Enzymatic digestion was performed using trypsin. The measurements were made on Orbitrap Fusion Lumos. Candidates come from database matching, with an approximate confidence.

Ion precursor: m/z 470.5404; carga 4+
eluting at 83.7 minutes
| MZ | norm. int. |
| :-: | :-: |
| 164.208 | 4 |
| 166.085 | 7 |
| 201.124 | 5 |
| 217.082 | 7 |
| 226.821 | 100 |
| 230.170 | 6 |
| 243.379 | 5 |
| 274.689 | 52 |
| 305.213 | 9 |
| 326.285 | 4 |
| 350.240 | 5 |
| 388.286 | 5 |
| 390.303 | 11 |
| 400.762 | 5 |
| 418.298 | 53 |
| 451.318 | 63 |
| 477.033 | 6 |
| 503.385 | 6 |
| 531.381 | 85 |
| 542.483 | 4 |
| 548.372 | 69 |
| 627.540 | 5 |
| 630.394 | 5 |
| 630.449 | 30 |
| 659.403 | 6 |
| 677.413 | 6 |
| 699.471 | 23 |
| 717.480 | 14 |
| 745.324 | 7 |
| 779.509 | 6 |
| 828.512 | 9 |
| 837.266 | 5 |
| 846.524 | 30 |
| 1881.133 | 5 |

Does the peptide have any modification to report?
Yes, list a TMTpro tag on the N-terminus and a TMTpro tag on K12.

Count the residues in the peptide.
Residue count: 12.

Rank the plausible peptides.
[TMTpro]-LLVSELSGVEPK[TMTpro] (0.99)

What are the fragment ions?
b2 531.381 | y2 548.372 | y1 451.318 | b1 418.298 | y2^2 274.689 | b5 846.524 | b3 630.449 | b4-H2O 699.471 | b4 717.480 | a1 390.303 | b5-H2O 828.512 | cleaved tag 305.213 | internal SE 217.082 | y3 677.413 | y3-H2O 659.403 | a2 503.385 | internal LS 201.124

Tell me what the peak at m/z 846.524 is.
m/z 846.524: b5, the first 5 residues (LLVSE), charge 1+.

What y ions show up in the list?
y1, y2 and y3.